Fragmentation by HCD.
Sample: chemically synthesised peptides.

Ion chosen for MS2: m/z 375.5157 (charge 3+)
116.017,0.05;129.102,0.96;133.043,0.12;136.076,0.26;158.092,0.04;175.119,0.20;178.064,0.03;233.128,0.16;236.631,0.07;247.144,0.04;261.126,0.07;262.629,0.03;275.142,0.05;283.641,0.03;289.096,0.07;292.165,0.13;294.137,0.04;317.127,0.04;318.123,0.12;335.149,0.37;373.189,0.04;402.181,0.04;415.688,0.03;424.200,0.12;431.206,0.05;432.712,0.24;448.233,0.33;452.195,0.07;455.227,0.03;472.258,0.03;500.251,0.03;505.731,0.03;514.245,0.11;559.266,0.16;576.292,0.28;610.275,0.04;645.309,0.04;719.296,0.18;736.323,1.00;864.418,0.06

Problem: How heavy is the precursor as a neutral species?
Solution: 1123.525 Da, obtained as 3 × (m/z − 1.00728).

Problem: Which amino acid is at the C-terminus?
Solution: Arginine [R].

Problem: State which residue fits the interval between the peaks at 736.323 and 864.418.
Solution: The match is lysine (K): gap 128.095, residue mass 128.095.

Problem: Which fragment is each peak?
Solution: C(cam) immonium 133.043, Y immonium 136.076, y1-NH3 158.092, y1 175.119, a2 233.128, b2 261.126, internal C[Carbamidomethyl]Q 289.096, internal YK 292.165, y2-NH3 318.123, y2 335.149, internal C[Carbamidomethyl]QL 402.181, y6-NH3^2+ 424.200, y3-NH3 431.206, y6^2+ 432.712, y3 448.233, internal YKC[Carbamidomethyl] 452.195, y7-NH3^2+ 505.731, y7^2+ 514.245, y4-NH3 559.266, y4 576.292, y5-NH3 719.296, y5 736.323, y6 864.418

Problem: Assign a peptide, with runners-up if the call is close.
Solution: PYKC[Carbamidomethyl]QLC[Carbamidomethyl]R
Estimated confidence: 0.99

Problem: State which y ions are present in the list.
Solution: y1, y2, y3, y4, y5, y6 and y7.

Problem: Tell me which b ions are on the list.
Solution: b2.

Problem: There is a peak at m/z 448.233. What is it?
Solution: For m/z 448.233, the assignment is y3: the last 3 residues (LCR), charge 1+.

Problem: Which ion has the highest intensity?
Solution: Ion y5 is the peak at m/z 736.323: the last 5 residues (CQLCR), charge 1+.